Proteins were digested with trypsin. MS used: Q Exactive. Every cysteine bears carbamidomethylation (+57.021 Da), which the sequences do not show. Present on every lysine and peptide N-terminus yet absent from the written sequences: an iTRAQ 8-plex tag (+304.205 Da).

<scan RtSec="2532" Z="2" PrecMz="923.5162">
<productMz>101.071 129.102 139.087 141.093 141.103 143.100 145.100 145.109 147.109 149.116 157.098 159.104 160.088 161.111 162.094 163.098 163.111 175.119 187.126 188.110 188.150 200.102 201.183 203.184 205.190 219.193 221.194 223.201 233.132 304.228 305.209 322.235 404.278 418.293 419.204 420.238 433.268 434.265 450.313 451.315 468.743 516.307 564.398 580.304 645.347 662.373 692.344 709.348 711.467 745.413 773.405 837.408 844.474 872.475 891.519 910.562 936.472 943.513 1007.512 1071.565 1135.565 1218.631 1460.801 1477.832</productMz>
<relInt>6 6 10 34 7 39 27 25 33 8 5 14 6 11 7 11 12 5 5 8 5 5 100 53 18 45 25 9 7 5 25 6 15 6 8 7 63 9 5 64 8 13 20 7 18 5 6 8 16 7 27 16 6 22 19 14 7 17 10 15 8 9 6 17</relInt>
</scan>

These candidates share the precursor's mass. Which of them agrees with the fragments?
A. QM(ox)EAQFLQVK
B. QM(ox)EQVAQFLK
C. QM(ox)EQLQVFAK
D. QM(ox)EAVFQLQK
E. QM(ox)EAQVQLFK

B, i.e. QM(ox)EQVAQFLK. Matches among the b and y ions: 4 for A, 11 for B, 5 for C, 4 for D and 7 for E.

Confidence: 0.99
Peak identities: imm Q 101.071; whole tag 305.209; b1 433.268; y1 451.315; b2-CH4SO 516.307; y2 564.398; b2 580.304; b3-CH4SO 645.347; b3 709.348; y3 711.467; b4-CH4SO 773.405; b4 837.408; b5-CH4SO 872.475; parent-CH4SO++ 891.519; y5 910.562; b5 936.472; b6-CH4SO 943.513; b6 1007.512; b7-CH4SO 1071.565; b7 1135.565; b8-CH4SO 1218.631